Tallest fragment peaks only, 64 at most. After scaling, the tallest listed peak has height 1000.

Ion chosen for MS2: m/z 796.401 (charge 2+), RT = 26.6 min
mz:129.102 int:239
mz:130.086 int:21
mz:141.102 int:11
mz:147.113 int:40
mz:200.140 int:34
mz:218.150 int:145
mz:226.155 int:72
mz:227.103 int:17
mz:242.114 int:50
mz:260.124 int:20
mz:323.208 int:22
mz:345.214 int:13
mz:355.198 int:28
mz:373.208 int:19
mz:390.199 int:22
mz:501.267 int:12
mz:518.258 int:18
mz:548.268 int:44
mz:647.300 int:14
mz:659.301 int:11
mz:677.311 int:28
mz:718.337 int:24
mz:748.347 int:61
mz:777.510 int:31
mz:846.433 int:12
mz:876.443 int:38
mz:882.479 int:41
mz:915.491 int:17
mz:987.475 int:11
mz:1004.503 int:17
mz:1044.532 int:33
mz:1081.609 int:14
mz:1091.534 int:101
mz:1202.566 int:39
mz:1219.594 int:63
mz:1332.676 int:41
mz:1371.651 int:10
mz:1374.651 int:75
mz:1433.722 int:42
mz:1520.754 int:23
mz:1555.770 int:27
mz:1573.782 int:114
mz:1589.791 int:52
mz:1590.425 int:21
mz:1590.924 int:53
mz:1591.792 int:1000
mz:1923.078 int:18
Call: ASTLQSQKAEGTGDAK
Match probability: 99%
Mods: none
Monoisotopic mass: 1590.7849 Da
Share of listed intensity explained: 80%
Bonds covered: 13 of 15
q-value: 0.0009
Source protein: High mobility group nucleosome-binding domain-containing protein 4 (HMGN4, O00479)
Species: Homo sapiens
Neutral mass: 1590.787 Da
Order not fixed by the main ion series: G11-T12, G13-D14
Ion assignments: 147.113 -> y1, 218.150 -> y2, 390.199 -> y4, 548.268 -> y6, 677.311 -> y7, 748.347 -> y8, 876.443 -> y9, 1004.503 -> y10, 1091.534 -> y11, 1219.594 -> y12, 1332.676 -> y13, 1433.722 -> y14, 1520.754 -> y15, 260.124 -> b3, 373.208 -> b4, 501.267 -> b5, 915.491 -> b9, 1044.532 -> b10, 1374.651 -> b14, 129.102 -> y1-H2O, 130.086 -> y1-NH3, 200.140 -> y2-H2O, 659.301 -> y7-H2O, 987.475 -> y10-NH3, 1202.566 -> y12-NH3, 242.114 -> b3-H2O, 355.198 -> b4-H2O, 345.214 -> a4, 1591.792 -> precursor

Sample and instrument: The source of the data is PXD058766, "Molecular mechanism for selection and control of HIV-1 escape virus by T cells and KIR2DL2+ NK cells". The study's record names Homo sapiens and Human immunodeficiency virus 1. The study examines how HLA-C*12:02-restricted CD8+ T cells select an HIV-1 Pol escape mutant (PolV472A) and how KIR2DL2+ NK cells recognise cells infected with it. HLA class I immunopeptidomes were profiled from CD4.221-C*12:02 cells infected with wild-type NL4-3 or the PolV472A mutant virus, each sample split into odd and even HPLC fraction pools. The sample: strain: CD4.221-C*12:02; material: B lymphoblastoid cells; treatment: HIV-1 NL4-3 PolV472A infection; genotype: virus Pol V472A mutant; time: 3 days post infection; extract: HLA class I peptides (W6/32 immunoprecipitation); fraction: even fraction pool. No protease was added before measurement. Spectrometer: Q Exactive HF.